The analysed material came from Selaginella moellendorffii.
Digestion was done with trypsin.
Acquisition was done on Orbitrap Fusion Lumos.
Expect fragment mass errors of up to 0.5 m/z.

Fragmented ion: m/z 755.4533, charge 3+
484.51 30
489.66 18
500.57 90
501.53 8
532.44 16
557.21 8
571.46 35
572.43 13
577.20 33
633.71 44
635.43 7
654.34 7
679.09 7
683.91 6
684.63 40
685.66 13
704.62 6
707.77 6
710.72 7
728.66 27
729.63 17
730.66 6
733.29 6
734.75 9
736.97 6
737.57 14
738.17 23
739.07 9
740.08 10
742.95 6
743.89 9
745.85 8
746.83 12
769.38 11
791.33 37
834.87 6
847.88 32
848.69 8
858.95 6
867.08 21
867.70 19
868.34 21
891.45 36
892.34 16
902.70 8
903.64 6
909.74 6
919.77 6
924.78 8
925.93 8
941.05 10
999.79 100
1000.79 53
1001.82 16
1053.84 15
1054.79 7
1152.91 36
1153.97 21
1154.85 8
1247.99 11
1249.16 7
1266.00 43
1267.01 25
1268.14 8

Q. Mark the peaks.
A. 999.79: y9+ | 500.57: y9++ | 1000.79: y9+ M+1 | 633.71: b12++ | 1266.00: b12+ | 684.63: y6+ | 791.33: b15++ | 1152.91: b11+ | 891.45: b17++ | 571.46: y5+ | 577.20: b11++ | 847.88: b16++ | 484.51: y4+ | 728.66: b7+ | 1267.01: b12+ M+1 | 1153.97: b11+ M+1 | 867.08: y16++ | 729.63: b7+ M+1 | 532.44: b5+ | 1053.84: b10+ | 737.57: y7-H2O+ | 685.66: y6+ M+1 | 572.43: y5+ M+1 | 746.83: b14-H2O++ | 769.38: y14++ | 941.05: y17++ | 902.70: y8+ | 924.78: b9+ | 557.21: y10++ | 1054.79: b10+ M+1 | 903.64: y8+ M+1

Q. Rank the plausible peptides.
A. LGLTFPVPVEVLPFAISPVLR, probability 99%

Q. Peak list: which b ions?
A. b5, b7, b9, b10, b11, b12, b15, b16 and b17.

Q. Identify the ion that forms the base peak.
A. The ion y9+ gives the peak at m/z 999.79; it corresponds to the last 9 residues (PFAISPVLR), charge 1+.

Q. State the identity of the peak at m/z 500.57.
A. The peak at m/z 500.57 is y9++: the last 9 residues (PFAISPVLR), charge 2+.